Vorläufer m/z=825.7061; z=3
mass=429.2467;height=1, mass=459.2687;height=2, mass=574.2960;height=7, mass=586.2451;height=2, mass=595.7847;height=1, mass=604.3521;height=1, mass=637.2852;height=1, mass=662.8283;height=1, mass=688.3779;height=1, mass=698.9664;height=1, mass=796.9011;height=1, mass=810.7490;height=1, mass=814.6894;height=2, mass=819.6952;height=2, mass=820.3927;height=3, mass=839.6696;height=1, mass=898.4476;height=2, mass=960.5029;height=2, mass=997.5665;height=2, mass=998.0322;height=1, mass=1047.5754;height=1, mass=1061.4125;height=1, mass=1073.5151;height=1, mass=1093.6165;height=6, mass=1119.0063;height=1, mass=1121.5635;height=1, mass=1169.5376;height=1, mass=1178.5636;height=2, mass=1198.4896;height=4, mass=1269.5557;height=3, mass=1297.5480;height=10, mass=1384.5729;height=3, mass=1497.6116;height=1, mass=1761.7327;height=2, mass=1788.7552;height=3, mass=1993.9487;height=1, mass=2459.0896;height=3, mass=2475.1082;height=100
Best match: HTDEMFWNHVSMC[+57.0215]ILN[+0.9840]GGGIR - 98%
Modifications: carbamidomethylation on C13 and deamidation on N16
Mass error: +1.4 ppm
Share of listed intensity explained: 78%
From protein: 5'-nucleotidase (NT5E, P21589)
Observed mass: 2474.096 Da
Order not shown by the fragments: D3-N8, C13-I14, G17-R21
Matched peaks: 2475.1082 (p); 1297.5480 (b10); 574.2960 (y6); 1198.4896 (b9); 1384.5729 (b11); 1788.7552 (b14); 1269.5557 (a10); 459.2687 (y5); 960.5029 (y9); 1178.5636 (y11); 819.6952 (p-H2O+++); 1119.0063 (y19++); 1061.4125 (b8); 1169.5376 (y20++); 1497.6116 (b12-H2O)

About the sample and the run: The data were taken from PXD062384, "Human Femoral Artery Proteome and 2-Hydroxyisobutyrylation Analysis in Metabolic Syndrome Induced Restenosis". Material from Homo sapiens was analysed. The enzyme used for digestion was trypsin. The data come from timsTOF Pro. Fragments with a clear isotope pattern were recalculated as singly charged ions.